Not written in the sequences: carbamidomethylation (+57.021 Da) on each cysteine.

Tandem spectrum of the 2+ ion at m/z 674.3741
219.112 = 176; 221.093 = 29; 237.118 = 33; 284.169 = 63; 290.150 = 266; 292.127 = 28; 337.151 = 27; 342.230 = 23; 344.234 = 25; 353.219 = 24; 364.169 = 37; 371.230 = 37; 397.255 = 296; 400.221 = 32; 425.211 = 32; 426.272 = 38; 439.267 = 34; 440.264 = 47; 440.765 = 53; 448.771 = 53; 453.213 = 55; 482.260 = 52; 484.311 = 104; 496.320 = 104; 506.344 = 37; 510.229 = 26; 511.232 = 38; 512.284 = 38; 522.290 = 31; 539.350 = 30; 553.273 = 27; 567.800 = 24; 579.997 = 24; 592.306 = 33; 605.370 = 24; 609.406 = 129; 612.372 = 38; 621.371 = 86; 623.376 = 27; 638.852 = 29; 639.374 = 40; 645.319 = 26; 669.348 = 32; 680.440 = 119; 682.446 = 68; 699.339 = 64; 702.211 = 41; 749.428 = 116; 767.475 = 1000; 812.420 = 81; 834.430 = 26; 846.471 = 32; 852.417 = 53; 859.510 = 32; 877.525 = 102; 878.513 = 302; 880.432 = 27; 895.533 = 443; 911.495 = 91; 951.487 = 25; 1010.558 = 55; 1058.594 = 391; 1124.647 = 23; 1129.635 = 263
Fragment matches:
219.112: b(2)+
284.169: y(2)+
290.150: b(3)+
292.127: internal-YQ
371.230: internal-SALV
397.255: y(3)+
439.267: y(8)-H2O++
453.213: b(4)+
496.320: y(4)+
510.229: internal-FAYQ
592.306: b(11)-H2O++
609.406: y(5)+
638.852: y(11)++
680.440: y(6)+
767.475: y(7)+
852.417: b(8)+
877.525: y(8)-H2O+
878.513: y(8)-NH3+
895.533: y(8)+
951.487: b(9)+
1058.594: y(9)+
1129.635: y(10)+
Top candidate: AFAYQSALVLHK [0.99]
Elemental formula: C64H98N16O16 | Precursor error: -0.8 ppm | Intensity explained: 69% | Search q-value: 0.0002 | Organism: Mus musculus | Measured neutral mass: 1346.734 Da | Order not shown by the fragments: H11-K12

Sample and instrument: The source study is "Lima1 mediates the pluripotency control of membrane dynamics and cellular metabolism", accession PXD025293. Sample from Mus musculus. Recorded for this sample: treatment: proximity-dependent biotinylation of Lima1 interactors; extract: anti-biotin antibody enrichment of biotinylated peptides. The proteins underwent trypsin digestion. Analysis was carried out on timsTOF Pro. These are deconvoluted peaks, so an ion of higher charge, the precursor included, can appear at its 1+ m/z.